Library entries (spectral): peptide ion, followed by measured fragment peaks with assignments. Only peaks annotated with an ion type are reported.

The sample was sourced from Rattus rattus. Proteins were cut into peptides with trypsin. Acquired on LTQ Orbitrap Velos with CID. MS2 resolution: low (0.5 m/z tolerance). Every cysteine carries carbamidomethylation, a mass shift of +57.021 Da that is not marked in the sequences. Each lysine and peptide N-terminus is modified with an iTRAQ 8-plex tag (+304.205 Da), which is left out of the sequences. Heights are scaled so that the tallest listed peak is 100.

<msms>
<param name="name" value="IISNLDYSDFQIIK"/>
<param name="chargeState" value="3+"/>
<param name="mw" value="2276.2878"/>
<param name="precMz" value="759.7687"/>
<productMz>857.8 564.4 451.4 677.6 801.2 1325.7 914.3 663.6 565.5 1123.7 960.7 531.4 418.4 805.7 845.7 1326.7 678.6 1124.7 773.6 1210.7 562.5 452.4 1472.7 788.6 846.6 961.7 806.6 952.7 532.4 732.6 606.1 1473.9 1211.7 1600.8 1601.9 618.4</productMz>
<rel_int>100 98 40 35 21 20 20 17 16 16 15 14 13 12 11 9 6 6 6 5 5 4 4 3 3 3 3 3 3 3 2 2 2 2 2 2</rel_int>
<assignment>"b12++" "y2" "y1" "y3" "b11++" "b9" "b13++" "b9++" "y2 M+1" "b7" "b6" "b2" "b1" "y4" "b5" "b9 M+1" "y3 M+1" "b7 M+1" "y10++" "b8" "b7++" "y1 M+1" "b10" "y4-NH3" "b5 M+1" "b6 M+1" "y4 M+1" "y5" "b2 M+1" "b4" "b8++" "b10 M+1" "b8 M+1" "b11" "b11 M+1" "b3"</assignment>
</msms>
P(correct): 0.99

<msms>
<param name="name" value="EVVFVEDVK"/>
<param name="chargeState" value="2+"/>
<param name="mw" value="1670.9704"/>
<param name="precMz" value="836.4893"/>
<productMz>1122.7 550.4 632.4 434.3 1040.7 533.3 779.6 1238.8 1123.6 451.4 1139.7 1041.7 878.6 1239.7 794.6 893.6 1221.7 1140.7 665.5 1007.6 1222.7 780.6 551.4 505.4 633.5 879.7 604.4 534.4 1008.6 795.6 894.6 776.5 435.3 1121.7 532.4 666.5 433.4 1220.8 452.3 850.7 515.4</productMz>
<rel_int>100 100 87 87 78 76 72 57 56 51 47 42 41 40 38 36 32 27 26 25 24 24 18 18 16 16 15 14 13 11 11 10 10 10 9 9 8 7 7 5 5</rel_int>
<assignment>"b7" "y2" "b3" "b1" "y6" "b2" "b4" "y8" "b7 M+1" "y1" "y7" "y6 M+1" "b5" "y8 M+1" "y4" "y5" "b8" "y7 M+1" "y3" "b6" "b8 M+1" "b4 M+1" "y2 M+1" "a2" "b3 M+1" "b5 M+1" "a3" "b2 M+1" "b6 M+1" "y4 M+1" "y5 M+1" "y4-H2O" "b1 M+1" "y7-H2O" "y2-H2O" "y3 M+1" "y1-H2O" "y8-H2O" "y1 M+1" "a5" "b2-H2O"</assignment>
</msms>
P(correct): 0.99

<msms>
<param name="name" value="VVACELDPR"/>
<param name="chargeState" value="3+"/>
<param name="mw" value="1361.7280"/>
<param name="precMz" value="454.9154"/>
<productMz>272.3 503.4 387.2 489.0 404.4 574.4 500.3 546.5 629.4 863.6 395.4 367.9 287.8 789.4 501.3 734.5 388.3 504.4 480.5 630.4 575.4 864.6 405.4 860.5 790.5 430.9 735.4 175.1 315.3 861.6</productMz>
<rel_int>100 71 68 55 51 49 47 41 36 23 19 16 14 12 11 10 10 10 9 8 8 7 5 5 4 4 3 2 2 2</rel_int>
<assignment>"y2" "b2" "y3" "b6++" "b1" "b3" "y4" "a3 or b7++" "y5" "b5" "y6++" "b4++" "b3++" "y6" "y4 M+1" "b4" "y3 M+1" "b2 M+1" "y8++" "y5 M+1" "b3 M+1" "b5 M+1" "b1 M+1" "y7" "y6 M+1" "y7++" "b4 M+1" "y1" "y5++" "y7 M+1"</assignment>
</msms>
P(correct): 0.99